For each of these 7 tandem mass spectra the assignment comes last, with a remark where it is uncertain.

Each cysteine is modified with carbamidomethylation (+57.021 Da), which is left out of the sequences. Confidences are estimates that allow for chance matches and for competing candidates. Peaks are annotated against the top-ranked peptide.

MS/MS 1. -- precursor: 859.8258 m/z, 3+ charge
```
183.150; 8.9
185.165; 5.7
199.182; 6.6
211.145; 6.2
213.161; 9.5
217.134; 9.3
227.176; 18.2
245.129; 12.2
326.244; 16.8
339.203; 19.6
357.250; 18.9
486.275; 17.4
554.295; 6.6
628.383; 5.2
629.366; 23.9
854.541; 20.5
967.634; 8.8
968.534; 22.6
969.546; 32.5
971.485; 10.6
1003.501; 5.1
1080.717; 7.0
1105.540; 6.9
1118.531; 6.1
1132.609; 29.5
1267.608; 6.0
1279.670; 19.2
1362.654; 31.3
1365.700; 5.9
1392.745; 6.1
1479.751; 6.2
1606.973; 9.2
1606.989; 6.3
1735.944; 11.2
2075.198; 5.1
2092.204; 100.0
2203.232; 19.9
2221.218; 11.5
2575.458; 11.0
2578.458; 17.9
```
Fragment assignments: 183.150 internal PI-CO, 199.182 internal LI-CO, 211.145 internal PI, 217.134 a2, 227.176 internal LI, 245.129 b2, 339.203 internal PIQ, 357.250 y3, 486.275 b4, 628.383 y5, 854.541 y7, 967.634 y8, 971.485 b9, 1080.717 y9, 1479.751 b14-H2O, 1606.989 y14, 2075.198 y19-NH3, 2092.204 y19, 2203.232 b20-H2O, 2221.218 b20
Sequences that fit:
1. FPIQPATDTPLSQTLILIRDPIK (0.90)
Modifications: none; Molecular formula: C119H197N29O34; Calculated monoisotopic mass: 2576.4578 Da; Error: -0.9 ppm; Precursor neutral mass: 2576.456 Da

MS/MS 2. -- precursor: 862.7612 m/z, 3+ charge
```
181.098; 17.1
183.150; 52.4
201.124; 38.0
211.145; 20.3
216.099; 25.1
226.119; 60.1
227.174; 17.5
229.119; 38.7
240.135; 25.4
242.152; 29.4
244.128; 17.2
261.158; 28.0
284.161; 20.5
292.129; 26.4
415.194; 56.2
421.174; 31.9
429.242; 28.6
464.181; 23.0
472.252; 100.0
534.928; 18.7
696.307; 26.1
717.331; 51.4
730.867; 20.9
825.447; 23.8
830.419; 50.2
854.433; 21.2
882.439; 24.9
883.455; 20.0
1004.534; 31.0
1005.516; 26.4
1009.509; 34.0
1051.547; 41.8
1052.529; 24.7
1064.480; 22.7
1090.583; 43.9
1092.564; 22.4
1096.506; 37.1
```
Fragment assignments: 244.128 y2-NH3, 261.158 y2, 292.129 b2, 421.174 b3, 472.252 y4, 696.307 b5, 717.331 y6, 830.419 y7, 1090.583 y9
Sequences that fit:
1. YQEFQSVNQSLTAFLINMPNNK (0.90)
Modifications: none; Molecular formula: C115H176N30O36S; Calculated monoisotopic mass: 2585.2584 Da; Error: +1.3 ppm; Precursor neutral mass: 2585.262 Da

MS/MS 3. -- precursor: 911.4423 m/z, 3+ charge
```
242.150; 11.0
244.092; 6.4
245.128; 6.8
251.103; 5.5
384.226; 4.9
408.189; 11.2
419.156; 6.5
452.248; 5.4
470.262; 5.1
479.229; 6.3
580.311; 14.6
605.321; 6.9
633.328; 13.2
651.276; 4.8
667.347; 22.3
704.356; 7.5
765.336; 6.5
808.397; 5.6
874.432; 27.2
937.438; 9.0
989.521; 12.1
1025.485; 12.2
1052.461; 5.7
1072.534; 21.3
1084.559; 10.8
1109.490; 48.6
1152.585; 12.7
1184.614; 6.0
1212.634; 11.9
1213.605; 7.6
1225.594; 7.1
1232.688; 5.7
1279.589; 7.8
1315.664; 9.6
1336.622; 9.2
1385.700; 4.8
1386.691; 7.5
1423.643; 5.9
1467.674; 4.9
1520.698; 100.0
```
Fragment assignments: 242.150 internal IQ, 244.092 internal EN, 452.248 internal PSGPI, 470.262 internal PSTAL, 580.311 internal PSGPIQ, 633.328 b6, 808.397 y6, 874.432 b9, 937.438 y7, 1052.461 y8, 1084.559 b11, 1109.490 y9, 1212.634 b12, 1279.589 y11, 1336.622 y12, 1423.643 y13, 1520.698 y14
Sequences that fit:
1. YPSTALPSGPIQPSGGLGDENQEYVR (0.90)
Modifications: none; Molecular formula: C119H182N32O42; Calculated monoisotopic mass: 2731.3089 Da; Error: -1.4 ppm; Precursor neutral mass: 2731.305 Da

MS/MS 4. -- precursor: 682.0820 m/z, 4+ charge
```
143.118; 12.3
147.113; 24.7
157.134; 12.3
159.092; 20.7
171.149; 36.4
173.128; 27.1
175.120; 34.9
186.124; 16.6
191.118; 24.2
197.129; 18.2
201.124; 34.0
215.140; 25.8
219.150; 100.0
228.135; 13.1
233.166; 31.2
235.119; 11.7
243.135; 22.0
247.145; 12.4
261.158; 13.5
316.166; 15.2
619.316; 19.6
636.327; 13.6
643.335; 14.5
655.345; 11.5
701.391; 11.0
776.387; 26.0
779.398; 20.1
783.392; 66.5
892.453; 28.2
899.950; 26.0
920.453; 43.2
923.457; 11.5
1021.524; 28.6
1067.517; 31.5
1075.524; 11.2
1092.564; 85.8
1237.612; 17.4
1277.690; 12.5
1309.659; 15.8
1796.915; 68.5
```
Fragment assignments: 159.092 immonium W, 171.149 a2, 175.120 y1, 619.316 y9++, 636.327 y4, 783.392 y5, 920.453 y6, 1067.517 y7, 1237.612 y9
Sequences that fit:
1. VVPHDQSFTENYAGIFHFQFWR (0.90)
Modifications: none; Molecular formula: C130H173N33O33; Calculated monoisotopic mass: 2724.2874 Da; Error: +4.2 ppm; Precursor neutral mass: 2724.299 Da

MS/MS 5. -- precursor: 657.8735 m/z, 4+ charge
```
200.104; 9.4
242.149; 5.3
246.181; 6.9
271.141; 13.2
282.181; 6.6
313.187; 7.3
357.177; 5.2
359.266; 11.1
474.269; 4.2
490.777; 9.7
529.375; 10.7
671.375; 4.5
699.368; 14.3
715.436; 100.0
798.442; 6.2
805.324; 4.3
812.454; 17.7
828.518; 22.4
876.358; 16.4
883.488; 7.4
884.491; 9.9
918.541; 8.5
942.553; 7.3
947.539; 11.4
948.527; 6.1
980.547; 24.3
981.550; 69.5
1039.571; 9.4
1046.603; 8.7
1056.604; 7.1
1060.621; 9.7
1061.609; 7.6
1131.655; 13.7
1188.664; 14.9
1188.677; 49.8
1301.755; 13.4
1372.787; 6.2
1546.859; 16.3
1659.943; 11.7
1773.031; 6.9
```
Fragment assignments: 200.104 internal AQ, 242.149 internal QI, 246.181 y2, 271.141 b3, 313.187 internal AQI, 357.177 internal LGEG, 359.266 y3, 474.269 b9++, 529.375 y5, 715.436 y7, 828.518 y8, 942.553 y9, 947.539 b9, 948.527 b19-H2O++, 1039.571 y10-NH3, 1056.604 y10, 1060.621 b10, 1131.655 b11, 1188.677 b12, 1301.755 b13, 1372.787 b14
Sequences that fit:
1. AAQIELLHALAGIAAENNLGEGILVK (0.99)
Modifications: none; Molecular formula: C117H198N32O36; Calculated monoisotopic mass: 2627.4647 Da; Error: +0.1 ppm; Precursor neutral mass: 2627.465 Da

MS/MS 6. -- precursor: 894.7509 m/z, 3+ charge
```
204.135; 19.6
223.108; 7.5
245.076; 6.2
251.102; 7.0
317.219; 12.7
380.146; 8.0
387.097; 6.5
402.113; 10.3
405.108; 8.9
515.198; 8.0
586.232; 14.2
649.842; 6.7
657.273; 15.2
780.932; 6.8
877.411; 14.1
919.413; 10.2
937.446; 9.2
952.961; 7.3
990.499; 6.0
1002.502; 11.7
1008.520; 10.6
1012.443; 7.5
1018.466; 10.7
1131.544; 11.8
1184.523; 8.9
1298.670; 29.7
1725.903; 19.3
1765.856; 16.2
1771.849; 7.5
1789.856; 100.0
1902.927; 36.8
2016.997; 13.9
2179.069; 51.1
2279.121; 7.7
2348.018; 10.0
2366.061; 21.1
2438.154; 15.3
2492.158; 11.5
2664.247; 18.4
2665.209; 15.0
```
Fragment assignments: 204.135 y2, 245.076 b2, 317.219 y3, 387.097 b3-H2O, 405.108 b3, 1008.520 y17++, 1012.443 b16++, 1765.856 y15, 1902.927 y16, 2179.069 y18, 2348.018 b19-H2O, 2438.154 y20
Sequences that fit:
1. EDCVYLHEETERAEYVLNDIGK (0.90)
Modifications: only the fixed ones; Molecular formula: C115H176N30O42S; Calculated monoisotopic mass: 2681.2279 Da; Error: +1.1 ppm; Precursor neutral mass: 2681.231 Da

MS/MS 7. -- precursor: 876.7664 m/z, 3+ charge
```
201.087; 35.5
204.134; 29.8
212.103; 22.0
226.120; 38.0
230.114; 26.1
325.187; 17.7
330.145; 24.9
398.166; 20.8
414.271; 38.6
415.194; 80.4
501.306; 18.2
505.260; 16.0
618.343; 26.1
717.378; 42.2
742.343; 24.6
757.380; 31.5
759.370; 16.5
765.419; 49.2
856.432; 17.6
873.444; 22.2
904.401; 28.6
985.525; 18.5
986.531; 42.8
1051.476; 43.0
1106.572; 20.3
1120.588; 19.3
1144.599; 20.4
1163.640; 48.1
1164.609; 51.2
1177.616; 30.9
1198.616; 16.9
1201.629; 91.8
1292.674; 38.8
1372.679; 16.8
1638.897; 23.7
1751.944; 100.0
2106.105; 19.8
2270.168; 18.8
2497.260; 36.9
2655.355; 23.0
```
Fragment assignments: 204.134 y2, 904.401 b7, 1051.476 b8, 1106.572 y19-NH3++, 1120.588 y10
Sequences that fit:
1. FDHPFM[Oxidation]IFITDQTNDNILFVGK (0.60)
Precursor neutral mass: 2627.277 Da

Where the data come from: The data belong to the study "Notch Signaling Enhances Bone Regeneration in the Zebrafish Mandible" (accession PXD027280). In terms of species, the sample is from Danio rerio. Digest: trypsin. The experiment used Q Exactive HF as its mass spectrometer. Fragment peaks have been charge-reduced to 1+ wherever their charge could be determined.